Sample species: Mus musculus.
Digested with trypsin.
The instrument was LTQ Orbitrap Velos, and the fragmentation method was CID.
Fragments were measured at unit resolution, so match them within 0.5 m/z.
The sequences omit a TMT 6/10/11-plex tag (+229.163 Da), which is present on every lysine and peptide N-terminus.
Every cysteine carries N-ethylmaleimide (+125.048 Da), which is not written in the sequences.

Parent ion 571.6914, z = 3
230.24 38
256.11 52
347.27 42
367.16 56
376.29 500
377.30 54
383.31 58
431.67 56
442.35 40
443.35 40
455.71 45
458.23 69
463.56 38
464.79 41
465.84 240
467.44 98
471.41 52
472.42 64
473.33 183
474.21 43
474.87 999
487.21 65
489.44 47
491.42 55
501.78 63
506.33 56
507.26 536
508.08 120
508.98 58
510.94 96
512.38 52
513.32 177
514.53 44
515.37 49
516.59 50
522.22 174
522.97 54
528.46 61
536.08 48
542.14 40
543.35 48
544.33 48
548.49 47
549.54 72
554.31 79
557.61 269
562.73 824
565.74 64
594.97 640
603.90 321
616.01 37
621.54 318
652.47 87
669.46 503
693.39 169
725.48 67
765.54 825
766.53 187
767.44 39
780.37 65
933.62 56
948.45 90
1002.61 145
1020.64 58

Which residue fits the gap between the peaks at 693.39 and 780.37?
The interval measures 86.98 and matches serine (S), residue mass 87.03.

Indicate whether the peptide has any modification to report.
No.

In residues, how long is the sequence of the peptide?
It contains 11 residues.

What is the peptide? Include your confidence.
VLPIIPASWMK
Match probability: 99%
Could also be: -

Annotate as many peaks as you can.
474.87 [y6^2], 765.54 [b5], 594.97 [b9-H2O^2], 507.26 [y2], 669.46 [b10^2], 376.29 [y1], 603.90 [b9^2], 465.84 [y6-H2O^2], 766.53 [b5+i], 693.39 [y3], 1002.61 [b8-H2O], 508.08 [y2+i], 467.44 [b7^2], 510.94 [b8^2], 948.45 [y6], 652.47 [b4], 780.37 [y4], 1020.64 [b8], 383.31 [b5^2], 933.62 [b7], 377.30 [y1+i], 442.35 [b2]

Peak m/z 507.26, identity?
m/z 507.26 = y2; the last 2 residues (MK), charge 1+.